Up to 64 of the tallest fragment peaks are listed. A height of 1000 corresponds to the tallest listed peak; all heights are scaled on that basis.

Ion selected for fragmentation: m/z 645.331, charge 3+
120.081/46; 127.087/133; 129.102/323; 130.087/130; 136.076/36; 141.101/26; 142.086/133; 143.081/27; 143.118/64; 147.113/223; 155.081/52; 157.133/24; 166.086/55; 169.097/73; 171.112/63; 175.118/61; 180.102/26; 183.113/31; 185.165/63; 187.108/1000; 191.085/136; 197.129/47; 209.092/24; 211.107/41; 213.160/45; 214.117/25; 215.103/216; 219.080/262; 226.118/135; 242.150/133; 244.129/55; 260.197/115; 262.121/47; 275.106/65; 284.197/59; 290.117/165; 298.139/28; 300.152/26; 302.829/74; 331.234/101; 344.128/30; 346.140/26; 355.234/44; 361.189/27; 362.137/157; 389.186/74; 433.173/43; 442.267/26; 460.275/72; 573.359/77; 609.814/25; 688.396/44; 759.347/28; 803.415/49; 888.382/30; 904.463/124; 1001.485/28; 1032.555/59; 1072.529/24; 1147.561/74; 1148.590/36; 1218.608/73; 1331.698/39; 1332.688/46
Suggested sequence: DVM[+15.9949]AAVLADKTDDIEALK, 0.99
Calculated monoisotopic mass: 1932.9714 Da; Share of listed intensity explained: 73%; Bonds covered: 13 of 17; Protein: Elongation factor Ts (tsf, B4F2D2); Species: Proteus mirabilis; Order not fixed by the main ion series: D1-V2, A5-V6, A8-D9
Ions assigned:
m/z 129.102: y1-H2O
m/z 130.087: y1-NH3
m/z 143.081: int AA
m/z 143.118: int AV-CO
m/z 147.113: y1
m/z 171.112: int AV
m/z 185.165: int VL-CO
m/z 187.108: a2
m/z 191.085: int M[+15.9949]A-CO
m/z 213.160: int VL
m/z 215.103: b2
m/z 219.080: int M[+15.9949]A
m/z 242.150: int AAV
m/z 244.129: int DK
m/z 260.197: y2
m/z 284.197: int AVL
m/z 290.117: int M[+15.9949]AA
m/z 298.139: b3-CH4SO
m/z 331.234: y3
m/z 344.128: b3-H2O
m/z 355.234: int AAVL
m/z 362.137: b3
m/z 389.186: int VM[+15.9949]AA
m/z 433.173: b4
m/z 442.267: y4-H2O
m/z 460.275: y4
m/z 573.359: y5
m/z 609.814: y11 2+
m/z 803.415: y7
m/z 904.463: y8
m/z 1032.555: y9
m/z 1218.608: y11
m/z 1331.698: y12

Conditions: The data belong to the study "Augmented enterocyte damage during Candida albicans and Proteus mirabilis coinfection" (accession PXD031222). The study covers Candida albicans and Proteus mirabilis HI4320. Experimental condition: strain: HI4320; medium: KBM cell culture medium; treatment: none (unconditioned medium); time: 5 h. Protease for the digest: trypsin. Instrument: Q Exactive HF.